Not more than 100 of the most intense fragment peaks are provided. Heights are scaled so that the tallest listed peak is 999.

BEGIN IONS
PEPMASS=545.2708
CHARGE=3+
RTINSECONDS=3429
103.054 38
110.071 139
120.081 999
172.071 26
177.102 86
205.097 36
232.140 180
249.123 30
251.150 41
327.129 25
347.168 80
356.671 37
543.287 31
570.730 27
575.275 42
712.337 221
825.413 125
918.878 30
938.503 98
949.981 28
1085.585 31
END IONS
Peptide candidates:
1. FGNETFIIHLDN(+0.98)GR (99%)
Mods: deamidation on N12; Molecular formula: C73H108N20O23; Matched intensity: 94%; Bonds covered: 8 of 13; Protein match: Extracellular serine/threonine protein kinase FAM20C (FAM20C, Q8IXL6); Species: Homo sapiens; Precursor neutral mass: 1632.791 Da; Residues the ladder does not order: F1-G2, N3-T5, L10-D11, G13-R14
Ion assignments: [(232.14, "y2"), (347.17, "y3"), (575.28, "y5"), (712.34, "y6"), (356.67, "y6++"), (825.41, "y7"), (938.50, "y8"), (1085.59, "y9"), (543.29, "y9++"), (205.10, "b2"), (177.10, "a2"), (172.07, "int(GN)"), (249.12, "int(TF)"), (251.15, "int(IH)"), (110.07, "immonium H"), (120.08, "immonium F")]

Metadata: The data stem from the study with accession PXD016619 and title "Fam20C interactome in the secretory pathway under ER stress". Sample source (organism): Homo sapiens. Protein cleavage by trypsin. Instrument: Q Exactive, HCD.